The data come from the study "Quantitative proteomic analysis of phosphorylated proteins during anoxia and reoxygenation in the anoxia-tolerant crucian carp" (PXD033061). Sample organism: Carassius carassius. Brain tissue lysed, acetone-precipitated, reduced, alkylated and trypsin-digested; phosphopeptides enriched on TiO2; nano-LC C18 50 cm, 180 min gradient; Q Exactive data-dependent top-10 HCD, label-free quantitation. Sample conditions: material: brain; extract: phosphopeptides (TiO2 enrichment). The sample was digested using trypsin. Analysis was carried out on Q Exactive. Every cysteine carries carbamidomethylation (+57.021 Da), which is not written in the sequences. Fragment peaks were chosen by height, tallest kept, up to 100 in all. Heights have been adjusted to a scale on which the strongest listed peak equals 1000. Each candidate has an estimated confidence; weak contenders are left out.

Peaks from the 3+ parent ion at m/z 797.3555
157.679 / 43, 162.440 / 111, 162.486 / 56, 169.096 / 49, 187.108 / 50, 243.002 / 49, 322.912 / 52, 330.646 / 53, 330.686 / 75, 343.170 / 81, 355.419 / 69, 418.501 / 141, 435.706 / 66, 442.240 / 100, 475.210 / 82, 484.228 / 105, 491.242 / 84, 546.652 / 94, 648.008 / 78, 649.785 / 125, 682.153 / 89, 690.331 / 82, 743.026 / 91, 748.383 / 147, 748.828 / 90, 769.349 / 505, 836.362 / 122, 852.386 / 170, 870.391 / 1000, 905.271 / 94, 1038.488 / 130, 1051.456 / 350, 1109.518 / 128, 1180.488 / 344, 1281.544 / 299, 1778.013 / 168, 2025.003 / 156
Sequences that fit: {"RADVPDDTPAATESQETDQTDK": "very high, 99%"}
Chemical formula: C95H152N28O44
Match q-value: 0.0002
Order taken from the database: R1-D3, P5-D7, S14-Q15, E16-D18, Q19-K22
Peaks accounted for: 169.096 is internal PA | 343.170 is b3 | 435.706 is b8^2+ | 442.240 is b4 | 484.228 is b9^2+ | 491.242 is y4 | 769.349 is b7 | 836.362 is y7 | 852.386 is b8-18 | 870.391 is b8 | 1038.488 is b10 | 1051.456 is y9 | 1109.518 is b11 | 1180.488 is y10 | 1281.544 is y11